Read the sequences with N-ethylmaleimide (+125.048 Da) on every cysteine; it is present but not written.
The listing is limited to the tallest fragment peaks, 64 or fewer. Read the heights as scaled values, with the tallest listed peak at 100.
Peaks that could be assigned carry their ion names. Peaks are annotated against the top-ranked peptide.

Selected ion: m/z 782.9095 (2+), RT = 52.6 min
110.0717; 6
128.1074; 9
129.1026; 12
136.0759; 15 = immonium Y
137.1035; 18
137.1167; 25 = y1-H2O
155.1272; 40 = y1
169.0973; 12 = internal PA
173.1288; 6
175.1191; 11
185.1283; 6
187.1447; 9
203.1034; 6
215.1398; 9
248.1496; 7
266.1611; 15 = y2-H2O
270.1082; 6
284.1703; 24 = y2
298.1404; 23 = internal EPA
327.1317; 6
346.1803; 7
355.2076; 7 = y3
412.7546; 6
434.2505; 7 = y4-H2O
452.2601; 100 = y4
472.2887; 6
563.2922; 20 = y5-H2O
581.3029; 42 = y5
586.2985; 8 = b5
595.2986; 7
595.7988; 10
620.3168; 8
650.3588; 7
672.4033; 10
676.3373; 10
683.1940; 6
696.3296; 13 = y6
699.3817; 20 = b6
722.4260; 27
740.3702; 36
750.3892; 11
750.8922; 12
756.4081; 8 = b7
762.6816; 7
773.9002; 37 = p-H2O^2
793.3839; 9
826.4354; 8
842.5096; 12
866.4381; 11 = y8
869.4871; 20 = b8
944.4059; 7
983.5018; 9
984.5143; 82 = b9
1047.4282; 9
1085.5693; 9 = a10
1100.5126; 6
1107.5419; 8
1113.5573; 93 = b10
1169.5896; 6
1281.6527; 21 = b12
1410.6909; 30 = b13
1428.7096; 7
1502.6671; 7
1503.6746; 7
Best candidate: R(+10)ANAYIGIDEPAEK(+8)
Reliability: near certain
Modified residues: a heavy SILAC label on R1 and a heavy SILAC label on K14 | Calculated monoisotopic mass: 1563.8012 Da | Explained intensity: 65% | Cleavages seen: 9 of 13 | Source protein: Phenylalanine--tRNA ligase beta subunit (beta-PheRS, Q9VCA5) | Protein positions: 313-326 | Protein's organism: Drosophila melanogaster | Precursor neutral mass: 1563.804 Da

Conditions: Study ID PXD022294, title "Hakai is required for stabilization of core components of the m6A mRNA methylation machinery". Organism of origin: Drosophila melanogaster. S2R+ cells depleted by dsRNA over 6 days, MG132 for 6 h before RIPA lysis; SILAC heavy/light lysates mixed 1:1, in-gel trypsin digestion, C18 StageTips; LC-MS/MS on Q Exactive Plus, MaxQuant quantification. Sample conditions: strain: S2R+; material: cells; silac mix: Hakai knockdown (heavy) vs lacZ control knockdown (light), forward. enzyme=trypsin. Acquisition: HCD on Q Exactive Plus.